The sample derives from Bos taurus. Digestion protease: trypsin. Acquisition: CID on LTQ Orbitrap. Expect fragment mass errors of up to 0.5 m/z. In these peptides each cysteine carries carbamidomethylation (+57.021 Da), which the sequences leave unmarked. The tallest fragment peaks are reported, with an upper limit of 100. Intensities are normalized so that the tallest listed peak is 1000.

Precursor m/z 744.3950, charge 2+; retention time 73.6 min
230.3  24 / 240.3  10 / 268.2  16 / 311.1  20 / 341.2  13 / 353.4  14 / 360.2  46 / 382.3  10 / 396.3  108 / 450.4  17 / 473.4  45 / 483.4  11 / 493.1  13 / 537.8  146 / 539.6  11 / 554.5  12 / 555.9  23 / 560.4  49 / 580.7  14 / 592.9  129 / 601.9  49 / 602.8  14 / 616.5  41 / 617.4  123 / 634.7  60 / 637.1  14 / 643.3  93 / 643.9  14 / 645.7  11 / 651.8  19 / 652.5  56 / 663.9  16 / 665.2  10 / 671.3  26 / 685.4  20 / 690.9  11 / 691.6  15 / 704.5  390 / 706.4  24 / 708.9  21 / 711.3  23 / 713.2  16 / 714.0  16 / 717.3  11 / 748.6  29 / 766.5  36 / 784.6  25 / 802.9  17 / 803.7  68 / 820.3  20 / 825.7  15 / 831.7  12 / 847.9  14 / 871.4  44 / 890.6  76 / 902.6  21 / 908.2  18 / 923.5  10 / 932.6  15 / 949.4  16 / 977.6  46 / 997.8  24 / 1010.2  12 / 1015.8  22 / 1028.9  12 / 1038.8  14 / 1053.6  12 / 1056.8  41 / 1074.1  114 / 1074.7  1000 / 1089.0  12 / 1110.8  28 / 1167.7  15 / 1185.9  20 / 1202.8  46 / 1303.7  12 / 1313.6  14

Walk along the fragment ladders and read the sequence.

The precursor ion (m/z 744.3950, charge 2+) has a neutral mass of 1486.775 Da.

y ions, from the C-terminus, starting at water plus a proton (19.018):
y(n) 360.2: +341.2 = an open gap
y(n) 473.4: +113.2 = L/I
y(n) 560.4: +87.0 = S
y(n) 617.4: +57.0 = G
y(n) 704.5: +87.1 = S
y(n) 803.7: +99.2 = V
y(n) 890.6: +86.9 = S
y(n) 977.6: +87.0 = S
y(n) 1074.7: +97.1 = P
y(n) 1202.8: +128.1 = K/Q
End of the y ladder to MH+: 285.0 = a gap (could be E + R, or V + W, in either order)

Take a proton (1.007) as the start and read the b series from the N-terminus:
b(n) 784.6: +783.6 = an open gap
b(n) 871.4: +86.8 = S
b(n) 1015.8: +144.4 = a gap (could be G + S, in either order)

Sequence with mass gaps: (285.0 Da)(K/Q)PSSVSGSL(341.2 Da). Read L as L or I.

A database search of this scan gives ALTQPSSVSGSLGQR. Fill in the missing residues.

The gap of 285.0 is ALT, calculated 285.169.
The gap of 341.2 is GQR, calculated 341.181.
Total: 1486.774 Da calculated, 1486.775 Da from the precursor.

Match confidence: 0.99
Labelled peaks: 360.2 [y3], 396.3 [b4-H2O], 473.4 [y4], 537.8 [y11 2+], 560.4 [y5], 592.9 [y12-H2O 2+], 601.9 [y12 2+], 617.4 [y6], 643.3 [y13-H2O 2+], 652.5 [y13 2+], 704.5 [y7], 708.9 [y14 2+], 766.5 [b8-H2O], 784.6 [b8], 803.7 [y8], 871.4 [b9], 890.6 [y9], 977.6 [y10], 1015.8 [b11], 1056.8 [y11-H2O], 1074.7 [y11], 1110.8 [b12-H2O], 1202.8 [y12]